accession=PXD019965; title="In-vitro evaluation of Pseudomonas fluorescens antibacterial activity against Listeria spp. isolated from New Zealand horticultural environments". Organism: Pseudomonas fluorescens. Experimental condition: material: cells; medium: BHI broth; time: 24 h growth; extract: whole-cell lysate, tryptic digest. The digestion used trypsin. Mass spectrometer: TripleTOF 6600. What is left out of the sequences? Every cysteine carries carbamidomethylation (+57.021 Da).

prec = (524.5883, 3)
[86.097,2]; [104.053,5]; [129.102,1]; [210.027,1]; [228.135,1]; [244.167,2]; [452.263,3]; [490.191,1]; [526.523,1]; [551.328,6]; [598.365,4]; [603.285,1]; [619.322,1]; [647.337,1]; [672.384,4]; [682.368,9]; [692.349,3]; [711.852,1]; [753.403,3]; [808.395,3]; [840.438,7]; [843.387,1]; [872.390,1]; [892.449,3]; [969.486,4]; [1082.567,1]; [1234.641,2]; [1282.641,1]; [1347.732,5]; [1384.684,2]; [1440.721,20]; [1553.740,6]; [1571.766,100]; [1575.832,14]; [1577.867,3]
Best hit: MGTAEIESAMVAHPK - secure
Modified residues: none | Chemical formula: C66H110N18O22S2 | Theoretical neutral mass: 1570.7483 Da | Error: -3.4 ppm | Backbone bonds with an ion: 11 of 14 | Observed mass: 1570.743 Da
Peak labels:
  86.097 Imm-L/I
  104.053 Imm-M
  129.102 y1-H2O+
  244.167 y2+
  452.263 y4+
  490.191 b5+
  551.328 y5+
  603.285 b6+
  682.368 y6+
  692.349 y13++
  711.852 y14-H2O++
  753.403 y7+
  840.438 y8+
  872.390 b9-H2O+
  969.486 y9+
  1082.567 y10+
  1282.641 y12+
  1440.721 y14+